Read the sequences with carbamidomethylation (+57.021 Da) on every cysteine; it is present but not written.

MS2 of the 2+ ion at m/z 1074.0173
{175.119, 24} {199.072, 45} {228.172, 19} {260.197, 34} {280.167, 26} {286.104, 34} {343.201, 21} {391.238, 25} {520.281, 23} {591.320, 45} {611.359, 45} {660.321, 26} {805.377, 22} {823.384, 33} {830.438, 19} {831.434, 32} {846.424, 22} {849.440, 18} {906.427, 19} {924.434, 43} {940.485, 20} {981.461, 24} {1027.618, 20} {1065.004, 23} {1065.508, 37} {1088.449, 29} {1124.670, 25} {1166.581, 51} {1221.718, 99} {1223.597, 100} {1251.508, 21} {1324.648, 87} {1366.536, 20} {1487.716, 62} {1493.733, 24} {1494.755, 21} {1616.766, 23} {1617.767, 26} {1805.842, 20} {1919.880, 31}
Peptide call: VKDSTEYTGPESYVAEMIK - near certain
Mods: none; Molecular formula: C94H147N21O34S; Calculated monoisotopic mass: 2146.0140 Da; Precursor mass error: +2.8 ppm; Share of listed intensity explained: 59%; Cleavages seen: 12 of 18; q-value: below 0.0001; Source protein: Inositol 1,4,5-trisphosphate-gated calcium channel ITPR1 (ITPR1, Q14643); Organism: Homo sapiens; Measured neutral mass: 2146.020 Da; Order not fixed by the main ion series: V1-K2, S4-T5, P10-E11, S12-V14, I18-K19
Matched peaks: 228.172 [b2]; 260.197 [y2]; 343.201 [b3]; 391.238 [y3]; 520.281 [y4]; 591.320 [y5]; 660.321 [b6]; 805.377 [b7-H2O]; 823.384 [b7]; 906.427 [b8-H2O]; 924.434 [b8]; 940.485 [y8]; 981.461 [b9]; 1065.004 [precursor-H2O++]; 1065.508 [precursor-NH3++]; 1166.581 [y10]; 1223.597 [y11]; 1324.648 [y12]; 1487.716 [y13]; 1616.766 [y14]; 1617.767 [y14 isotope]; 1919.880 [y17]

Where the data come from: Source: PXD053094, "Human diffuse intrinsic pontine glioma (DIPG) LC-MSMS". Sample origin: Homo sapiens. Sample details: material: anti-Flag immunoprecipitate from whole-cell lysate; extract: Flag affinity pull-down, SDS-PAGE gel bands. Digestion was done with trypsin. Fragmentation was carried out by HCD, with Q Exactive HF as the instrument.